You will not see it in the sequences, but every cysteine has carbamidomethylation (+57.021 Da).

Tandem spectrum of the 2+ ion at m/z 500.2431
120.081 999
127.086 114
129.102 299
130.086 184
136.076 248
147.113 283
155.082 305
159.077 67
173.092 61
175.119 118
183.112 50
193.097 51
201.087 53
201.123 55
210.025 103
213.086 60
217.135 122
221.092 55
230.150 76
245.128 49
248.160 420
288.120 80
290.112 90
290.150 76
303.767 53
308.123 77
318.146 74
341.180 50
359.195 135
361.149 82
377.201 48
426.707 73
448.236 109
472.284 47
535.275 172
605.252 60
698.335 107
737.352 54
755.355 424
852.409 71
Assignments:
m/z 147.11: y1
m/z 248.16: y2
m/z 377.20: y3
m/z 448.24: y4
m/z 535.28: y5
m/z 698.34: y6
m/z 755.36: y7
m/z 852.41: y8
m/z 426.71: y8++
m/z 245.13: b2
m/z 129.10: y1-H2O
m/z 130.09: y1-NH3
m/z 230.15: y2-H2O
m/z 359.20: y3-H2O
m/z 737.35: y7-H2O
m/z 217.14: a2
m/z 127.09: internal PG-CO
m/z 155.08: internal PG
m/z 159.08: internal SA
m/z 173.09: internal AE-CO
m/z 193.10: internal GY-CO
m/z 201.09: internal AE
m/z 221.09: internal GY
m/z 288.12: internal SAE
m/z 290.11: internal GYS-H2O
m/z 308.12: internal GYS
m/z 318.15: internal PGY
m/z 605.25: internal PGYSAE
m/z 120.08: immonium F
m/z 136.08: immonium Y
Best hit: FPGYSAETK
Probability correct: 99%
Modified residues: none; Share of listed intensity explained: 88%; Cleavages seen: 8 of 8; Protein match: Large ribosomal subunit protein uL18 (RpL5, Q9W5R8); Organism: Drosophila melanogaster

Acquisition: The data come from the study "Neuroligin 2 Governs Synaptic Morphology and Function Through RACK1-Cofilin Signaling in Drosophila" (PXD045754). The biological source of the sample is Drosophila melanogaster. Recorded for this sample: extract: affinity pull-down. Digestion protease: trypsin. The spectra come from Q Exactive, and fragmentation was by HCD.